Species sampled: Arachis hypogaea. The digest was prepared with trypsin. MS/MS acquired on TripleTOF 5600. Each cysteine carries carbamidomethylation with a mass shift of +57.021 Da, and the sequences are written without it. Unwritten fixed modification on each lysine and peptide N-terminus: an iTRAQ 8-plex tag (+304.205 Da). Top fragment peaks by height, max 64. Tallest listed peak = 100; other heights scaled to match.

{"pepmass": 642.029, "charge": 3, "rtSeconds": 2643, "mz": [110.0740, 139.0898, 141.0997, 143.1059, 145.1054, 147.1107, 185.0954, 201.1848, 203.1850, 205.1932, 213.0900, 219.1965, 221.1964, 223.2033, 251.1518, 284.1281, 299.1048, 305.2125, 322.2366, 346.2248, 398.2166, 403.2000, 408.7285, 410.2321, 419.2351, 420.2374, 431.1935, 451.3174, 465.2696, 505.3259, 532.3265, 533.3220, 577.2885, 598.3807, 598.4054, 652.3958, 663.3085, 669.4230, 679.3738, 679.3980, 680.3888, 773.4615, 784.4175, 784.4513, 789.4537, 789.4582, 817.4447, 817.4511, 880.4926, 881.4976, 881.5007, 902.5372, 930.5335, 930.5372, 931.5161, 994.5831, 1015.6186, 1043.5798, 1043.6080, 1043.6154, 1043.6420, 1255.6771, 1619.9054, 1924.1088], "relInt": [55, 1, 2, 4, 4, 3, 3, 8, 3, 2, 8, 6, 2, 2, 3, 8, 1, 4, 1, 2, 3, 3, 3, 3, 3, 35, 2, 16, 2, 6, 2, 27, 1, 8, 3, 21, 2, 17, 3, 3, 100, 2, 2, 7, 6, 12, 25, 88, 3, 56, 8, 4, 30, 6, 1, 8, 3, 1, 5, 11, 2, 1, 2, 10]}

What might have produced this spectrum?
{"DLFHLLPDAFK": "99%"}

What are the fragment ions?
{"680.3888": "b3", "817.4511": "b4", "420.2374": "b1", "930.5335": "b5", "533.3220": "b2", "652.3958": "a3", "669.4230": "y3", "451.3174": "y1", "1043.6154": "b6", "1924.1088": "precursor", "994.5831": "y6", "598.3807": "y2", "881.5007": "y5", "784.4513": "y4", "505.3259": "a2", "789.4537": "a4", "902.5372": "a5", "305.2125": "whole tag", "398.2166": "internal-LFH", "1015.6186": "a6", "251.1518": "internal-HL", "431.1935": "internal-PDAF"}